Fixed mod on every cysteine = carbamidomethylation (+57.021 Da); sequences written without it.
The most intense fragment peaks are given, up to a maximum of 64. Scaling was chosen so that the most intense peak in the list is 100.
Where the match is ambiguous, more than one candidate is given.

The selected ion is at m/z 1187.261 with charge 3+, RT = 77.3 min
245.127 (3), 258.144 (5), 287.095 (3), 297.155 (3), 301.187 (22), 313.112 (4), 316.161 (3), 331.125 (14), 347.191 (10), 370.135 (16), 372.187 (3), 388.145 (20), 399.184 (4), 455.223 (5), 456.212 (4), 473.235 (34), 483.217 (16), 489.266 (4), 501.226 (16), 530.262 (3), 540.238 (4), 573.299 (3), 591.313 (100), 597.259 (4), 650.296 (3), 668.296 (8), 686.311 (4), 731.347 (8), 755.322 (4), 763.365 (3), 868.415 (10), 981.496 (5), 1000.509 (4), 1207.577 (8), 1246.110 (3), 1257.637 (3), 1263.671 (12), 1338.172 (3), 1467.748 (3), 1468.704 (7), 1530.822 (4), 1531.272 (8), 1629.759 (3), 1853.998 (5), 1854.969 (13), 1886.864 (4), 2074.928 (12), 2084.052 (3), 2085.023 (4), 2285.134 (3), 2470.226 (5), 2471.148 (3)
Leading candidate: TGGDGIGGASILASDTFADGGPTKRPAVQVGDPFAEK
Reliability: high
PTMs: none
Theoretical neutral mass: 3558.7591 Da
Cleavages seen: 9 of 36
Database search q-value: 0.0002
Observed mass: 3558.761 Da
Fragment matches: {"347.191": "y3", "591.313": "y5", "763.365": "y7", "1257.637": "y12", "1853.998": "y18", "331.125": "b4", "388.145": "b5", "501.226": "b6", "686.311": "b9", "258.144": "y2-H2O", "573.299": "y5-H2O", "313.112": "b4-H2O", "370.135": "b5-H2O", "483.217": "b6-H2O", "540.238": "b7-H2O", "597.259": "b8-H2O", "668.296": "b9-H2O", "755.322": "b10-H2O", "868.415": "b11-H2O", "981.496": "b12-H2O", "2285.134": "b25-H2O", "473.235": "a6", "245.127": "int(PF)"}

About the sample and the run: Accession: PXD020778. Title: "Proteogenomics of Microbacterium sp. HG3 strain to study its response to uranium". The analysed material came from Microbacterium sp. Conditions of this sample: strain: HG3. The proteins were cleaved with trypsin. Tandem mass spectra were obtained on Q Exactive HF.